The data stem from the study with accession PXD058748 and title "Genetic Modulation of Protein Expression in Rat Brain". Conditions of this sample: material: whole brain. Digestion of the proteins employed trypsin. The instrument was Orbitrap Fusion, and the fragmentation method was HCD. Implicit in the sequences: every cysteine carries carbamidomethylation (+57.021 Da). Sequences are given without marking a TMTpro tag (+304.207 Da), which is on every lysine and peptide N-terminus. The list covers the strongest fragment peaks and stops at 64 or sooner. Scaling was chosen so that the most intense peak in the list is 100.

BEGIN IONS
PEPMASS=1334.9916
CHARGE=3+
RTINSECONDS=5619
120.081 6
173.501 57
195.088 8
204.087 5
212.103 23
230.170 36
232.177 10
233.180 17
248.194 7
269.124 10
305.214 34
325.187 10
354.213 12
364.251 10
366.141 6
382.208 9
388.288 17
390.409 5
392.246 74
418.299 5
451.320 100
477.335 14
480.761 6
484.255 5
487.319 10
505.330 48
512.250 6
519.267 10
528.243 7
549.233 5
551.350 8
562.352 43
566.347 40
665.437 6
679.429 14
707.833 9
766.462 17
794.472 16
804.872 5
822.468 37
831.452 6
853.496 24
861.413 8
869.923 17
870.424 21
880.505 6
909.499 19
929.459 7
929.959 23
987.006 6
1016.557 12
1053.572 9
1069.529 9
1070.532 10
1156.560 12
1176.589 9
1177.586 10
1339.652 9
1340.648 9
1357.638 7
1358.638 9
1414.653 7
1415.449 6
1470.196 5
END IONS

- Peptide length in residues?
  30 residues.

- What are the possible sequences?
  1) SLGPYSCSSNGPNLFFIHGPNLYCYSSIDK (prob. 0.99)

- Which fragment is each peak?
  120.081 = immonium F, 195.088 = HG internal, 212.103 = PN internal, 269.124 = NGP internal, 305.214 = whole tag, 325.187 = PNL internal, 364.251 = a1, 382.208 = GPNL internal, 392.246 = b1, 451.320 = y1, 477.335 = a2, 487.319 = b2-H2O, 505.330 = b2, 562.352 = b3, 566.347 = y2, 679.429 = y3, 766.462 = y4, 794.472 = a5, 822.468 = b5, 853.496 = y5, 909.499 = b6, 929.459 = y13^2, 1016.557 = y6, 1069.529 = b7, 1070.532 = b7 isotope, 1156.560 = b8, 1176.589 = y7, 1177.586 = y7 isotope, 1339.652 = y8, 1340.648 = y8 isotope, 1357.638 = b10, 1358.638 = b10 isotope, 1414.653 = b11

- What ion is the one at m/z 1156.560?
  Assignment for m/z 1156.560: b8, i.e. the first 8 residues (SLGPYSCS), charge 1+.

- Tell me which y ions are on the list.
  y1, y2, y3, y4, y5, y6, y7, y8 and y13.